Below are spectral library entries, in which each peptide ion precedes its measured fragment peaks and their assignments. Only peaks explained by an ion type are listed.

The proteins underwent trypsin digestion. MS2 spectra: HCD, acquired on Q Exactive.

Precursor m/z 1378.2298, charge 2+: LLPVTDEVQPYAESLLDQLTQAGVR
197.13 5 internal PV
227.17 3 b2
280.16 3 internal PVT-H2O
298.18 7 internal PVT
324.23 3 b3
331.21 10 y3
346.12 3 internal TDE
402.24 11 y4
413.20 17 internal PVTD
423.30 3 b4
445.19 4 internal VTDE
530.30 6 y5
542.24 16 internal PVTDE
631.35 12 y6
641.31 19 internal PVTDEV
744.43 6 y7
750.40 3 b7-H2O
768.41 9 b7
839.49 3 a8
849.47 2 b8-H2O
867.48 16 b8
872.49 14 y8
967.54 2 a9
977.53 2 b9-H2O
987.52 13 y9
995.54 18 b9
1100.60 10 y10
1213.69 5 y11
1265.15 14 y23 2+
1300.72 14 y12
1326.70 2 b12
1429.76 12 y13
1500.80 11 y14
1663.86 5 y15
1742.91 3 y16-H2O
1743.90 3 y16-NH3
1760.91 100 y16
1870.98 3 y17-H2O
1871.95 11 y17-NH3
1888.97 24 y17
1988.05 8 y18
2117.09 3 y19
2232.12 3 y20
2333.16 4 y21
Confidence: very high, 99%

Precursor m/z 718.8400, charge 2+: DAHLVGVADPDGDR
110.07 25 immonium H
175.12 28 y1
228.13 10 internal GVA
251.15 12 internal HL
306.12 11 b3-H2O
324.13 100 b3
347.17 28 y3
409.22 19 a4
437.21 75 b4
536.28 45 b5
559.25 86 y5
593.30 14 b6
625.81 24 y12 2+
692.37 17 b7
709.83 10 parent-H2O 2+
710.33 10 parent-NH3 2+
745.30 17 y7
844.38 12 y8
878.44 14 b9
901.40 85 y9
1000.47 78 y10
1113.55 28 y11
Confidence: very high, 99%

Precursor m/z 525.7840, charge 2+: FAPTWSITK
74.06 3 immonium T
84.08 4 immonium K-NH3
86.10 20 immonium L/I
120.08 67 immonium F
129.10 8 y1-H2O
130.09 3 y1-NH3
141.10 1 internal AP-CO
147.11 9 y1
159.09 4 immonium W
169.10 1 internal AP
171.11 12 internal PT-CO
173.13 1 internal SI-CO
181.10 2 internal PT-H2O
191.12 50 a2
199.11 12 internal PT
201.12 2 internal SI
219.11 22 b2
248.16 7 y2
359.20 1 y6-H2O 2+
361.24 3 y3
367.18 3 internal PTW-H2O
385.19 1 internal PTW
407.73 3 y7-H2O 2+
416.73 100 y7 2+
448.28 9 y4
452.25 3 y8 2+
472.22 4 internal PTWS
585.30 3 internal PTWSI
634.36 24 y5
686.35 2 internal PTWSIT
717.39 3 y6-H2O
735.40 23 y6
814.44 2 y7-H2O
832.45 41 y7
903.48 3 y8
Confidence: very high, 99%

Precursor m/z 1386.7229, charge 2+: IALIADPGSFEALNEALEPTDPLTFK
199.18 5 internal LI-CO
227.17 4 internal LI
294.18 7 y2
298.21 44 b3
299.17 6 internal ALN
300.15 7 internal IAD
369.25 19 internal ALIA
383.30 10 a4
395.23 10 y3
411.30 10 b4
413.24 10 internal LIAD
482.33 5 b5
518.22 8 internal PGSFE
589.26 7 internal PGSFEA
597.36 15 b6
605.36 66 y5
720.39 6 y6
838.47 6 b9
918.49 100 y8
985.54 4 b10
1029.52 6 y9-H2O
1047.53 26 y9
1088.54 24 y20 2+
1114.58 6 b11
1160.63 13 y10
1185.62 6 b12
1231.65 16 y11
1298.70 4 b13
1360.69 8 y12
1474.74 18 y13
1541.78 4 b15
1587.82 11 y14
1658.86 12 y15
1787.90 10 y16
1854.94 4 b18
1934.97 6 y17
2176.08 28 y20
2291.11 6 y21
2362.15 6 y22
Confidence: very high, 99%